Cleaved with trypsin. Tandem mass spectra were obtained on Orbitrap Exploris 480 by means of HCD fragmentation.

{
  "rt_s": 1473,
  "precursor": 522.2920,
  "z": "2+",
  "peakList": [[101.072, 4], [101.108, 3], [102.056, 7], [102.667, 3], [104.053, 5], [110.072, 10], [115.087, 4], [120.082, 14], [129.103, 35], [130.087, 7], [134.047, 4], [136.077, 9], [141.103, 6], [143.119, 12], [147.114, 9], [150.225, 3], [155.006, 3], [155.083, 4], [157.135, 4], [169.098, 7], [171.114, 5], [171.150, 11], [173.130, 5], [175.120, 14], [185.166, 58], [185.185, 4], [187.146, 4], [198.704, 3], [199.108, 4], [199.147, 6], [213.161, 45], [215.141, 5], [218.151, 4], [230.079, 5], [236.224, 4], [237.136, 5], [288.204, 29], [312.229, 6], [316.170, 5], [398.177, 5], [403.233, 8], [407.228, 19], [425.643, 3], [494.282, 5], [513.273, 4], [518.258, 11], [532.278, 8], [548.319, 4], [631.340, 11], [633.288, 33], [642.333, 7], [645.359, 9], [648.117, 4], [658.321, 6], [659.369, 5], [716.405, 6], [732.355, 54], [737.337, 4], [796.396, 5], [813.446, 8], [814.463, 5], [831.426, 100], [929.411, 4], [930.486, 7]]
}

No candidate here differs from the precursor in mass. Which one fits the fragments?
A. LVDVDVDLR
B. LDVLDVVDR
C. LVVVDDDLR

Answer: C
Match counts for b and y ions: 7 for A, 3 for B and 10 for C.

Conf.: 0.99
Interpreted peaks: internal VV-28 171.150; y1 175.120; a2 185.166; internal VV 199.147; b2 213.161; y2 288.204; b3 312.229; y3 403.233; y4 518.258; y5 633.288; y6 732.355; y7 831.426; y8 930.486